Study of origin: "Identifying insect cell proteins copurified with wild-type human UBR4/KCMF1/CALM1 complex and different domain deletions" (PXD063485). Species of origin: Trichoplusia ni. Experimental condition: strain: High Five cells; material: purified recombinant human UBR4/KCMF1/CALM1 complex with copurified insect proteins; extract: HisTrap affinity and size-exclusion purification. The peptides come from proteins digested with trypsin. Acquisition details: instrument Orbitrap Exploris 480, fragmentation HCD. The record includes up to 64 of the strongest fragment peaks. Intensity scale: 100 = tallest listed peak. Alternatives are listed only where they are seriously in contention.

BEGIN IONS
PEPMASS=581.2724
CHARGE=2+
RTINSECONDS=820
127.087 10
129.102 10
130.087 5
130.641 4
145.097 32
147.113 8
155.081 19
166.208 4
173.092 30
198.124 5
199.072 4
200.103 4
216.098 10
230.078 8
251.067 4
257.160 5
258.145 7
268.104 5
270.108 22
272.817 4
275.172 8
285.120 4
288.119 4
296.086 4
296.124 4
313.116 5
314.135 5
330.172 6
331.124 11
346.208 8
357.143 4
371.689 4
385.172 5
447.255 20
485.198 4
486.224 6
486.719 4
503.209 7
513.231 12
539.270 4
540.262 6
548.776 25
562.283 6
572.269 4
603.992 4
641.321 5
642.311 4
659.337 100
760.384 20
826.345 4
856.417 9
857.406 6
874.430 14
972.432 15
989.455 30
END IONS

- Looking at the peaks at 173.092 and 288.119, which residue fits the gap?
  Taking the difference yields 115.027, in agreement with aspartate (D), residue mass 115.027.

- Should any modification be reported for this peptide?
  No, there is none to report.

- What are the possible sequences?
  ATDNTPDTAQK
P(correct): 0.99

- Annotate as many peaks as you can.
  147.113 -> y1 | 275.172 -> y2 | 346.208 -> y3 | 447.255 -> y4 | 562.283 -> y5 | 659.337 -> y6 | 330.172 -> y6++ | 760.384 -> y7 | 874.430 -> y8 | 989.455 -> y9 | 173.092 -> b2 | 288.119 -> b3 | 503.209 -> b5 | 129.102 -> y1-H2O | 130.087 -> y1-NH3 | 257.160 -> y2-H2O | 258.145 -> y2-NH3 | 641.321 -> y6-H2O | 642.311 -> y6-NH3 | 371.689 -> y7-H2O++ | 856.417 -> y8-H2O | 857.406 -> y8-NH3 | 972.432 -> y9-NH3 | 486.224 -> y9-H2O++ | 486.719 -> y9-NH3++ | 155.081 -> b2-H2O | 270.108 -> b3-H2O | 485.198 -> b5-H2O | 145.097 -> a2 | 572.269 -> prec-H2O++ | 200.103 -> internal AQ | 216.098 -> internal NT | 230.078 -> internal DN | 296.124 -> internal TPD-H2O | 313.116 -> internal TDN-H2O | 314.135 -> internal TPD | 331.124 -> internal TDN | 385.172 -> internal PDTA | 513.231 -> internal PDTAQ

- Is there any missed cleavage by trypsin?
  None present.

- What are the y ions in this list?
  y1, y2, y3, y4, y5, y6, y7, y8 and y9.

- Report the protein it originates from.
  Chromatin-remodeling complex ATPase chain Iswi isoform X1 (LOC113508326, A0A7E5X3T9), residues 1011 to 1021.

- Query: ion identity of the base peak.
  At m/z 659.337 the ion is y6, which denotes the last 6 residues (PDTAQK), charge 1+.